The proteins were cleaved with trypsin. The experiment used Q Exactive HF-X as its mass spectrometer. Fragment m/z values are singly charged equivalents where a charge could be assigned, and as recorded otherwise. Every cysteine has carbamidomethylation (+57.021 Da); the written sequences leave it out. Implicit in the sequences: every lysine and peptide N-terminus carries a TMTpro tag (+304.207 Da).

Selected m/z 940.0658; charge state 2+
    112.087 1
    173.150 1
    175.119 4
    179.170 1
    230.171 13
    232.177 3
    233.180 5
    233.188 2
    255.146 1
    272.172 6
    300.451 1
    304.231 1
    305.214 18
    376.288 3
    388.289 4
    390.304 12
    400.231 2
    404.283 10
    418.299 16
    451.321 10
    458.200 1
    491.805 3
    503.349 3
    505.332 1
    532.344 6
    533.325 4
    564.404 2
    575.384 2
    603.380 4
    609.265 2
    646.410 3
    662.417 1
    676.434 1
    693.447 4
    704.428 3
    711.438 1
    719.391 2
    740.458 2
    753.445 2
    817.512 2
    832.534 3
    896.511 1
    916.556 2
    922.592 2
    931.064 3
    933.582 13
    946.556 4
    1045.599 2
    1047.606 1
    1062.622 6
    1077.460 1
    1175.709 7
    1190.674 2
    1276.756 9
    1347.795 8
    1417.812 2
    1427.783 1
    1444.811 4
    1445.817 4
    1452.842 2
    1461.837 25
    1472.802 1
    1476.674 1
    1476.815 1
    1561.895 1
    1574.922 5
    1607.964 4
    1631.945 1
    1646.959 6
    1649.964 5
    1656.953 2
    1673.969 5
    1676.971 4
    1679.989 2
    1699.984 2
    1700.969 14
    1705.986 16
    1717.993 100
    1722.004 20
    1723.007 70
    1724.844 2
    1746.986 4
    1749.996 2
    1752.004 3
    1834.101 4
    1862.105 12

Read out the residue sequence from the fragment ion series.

The precursor's neutral mass is 1878.117 Da, given m/z 940.0658 and charge 2+.

y ladder (C-terminus first), start = water + proton (19.018):
y1 175.119: +156.101 = R
y2 272.172: +97.053 = P
y3 400.231: +128.059 = Q
y4 832.534: +432.303 = K(+304.21)
y5 933.582: +101.048 = T
y6 1062.622: +129.040 = E
y7 1175.709: +113.087 = L/I
y8 1276.756: +101.047 = T
y9 1347.795: +71.039 = A
y10 1461.837: +114.042 = N
Step from the final y ion to the whole peptide (MH+): 417.29 = L/I with the terminal +304.21

b ladder as read from the N-terminus, with a proton (1.007) as the base:
b1 418.299: +417.292 = L/I with the terminal +304.21
b2 532.344: +114.045 = N
b3 603.380: +71.036 = A
b4 704.428: +101.048 = T
b5 817.512: +113.084 = L/I
b6 946.556: +129.044 = E
b7 1047.606: +101.050 = T
b9 1607.964: +560.358 = a gap, perhaps K(+304.21) + Q
Interval from the last b ion to the full peptide (MH+ less H2O): 253.15 = a gap, perhaps P + R

With a calculated mass of 1878.118 Da, INATLETKQPR is the matched peptide. These steps cannot tell L from I.

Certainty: 99%
Fragment ions: 112.087 [immonium R-NH3] | 175.119 [y1] | 255.146 [y2-NH3] | 272.172 [y2] | 305.214 [tag ion] | 390.304 [a1] | 400.231 [y3] | 418.299 [b1] | 532.344 [b2] | 575.384 [a3] | 603.380 [b3] | 662.417 [internal TKQ] | 676.434 [a4] | 704.428 [b4] | 740.458 [b8^2] | 817.512 [b5] | 832.534 [y4] | 916.556 [y5-NH3] | 931.064 [p-H2O^2] | 933.582 [y5] | 946.556 [b6] | 1045.599 [y6-NH3] | 1047.606 [b7] | 1062.622 [y6] | 1175.709 [y7] | 1276.756 [y8] | 1347.795 [y9] | 1444.811 [y10-NH3] | 1445.817 [y10-NH3 13C] | 1461.837 [y10] | 1607.964 [b9]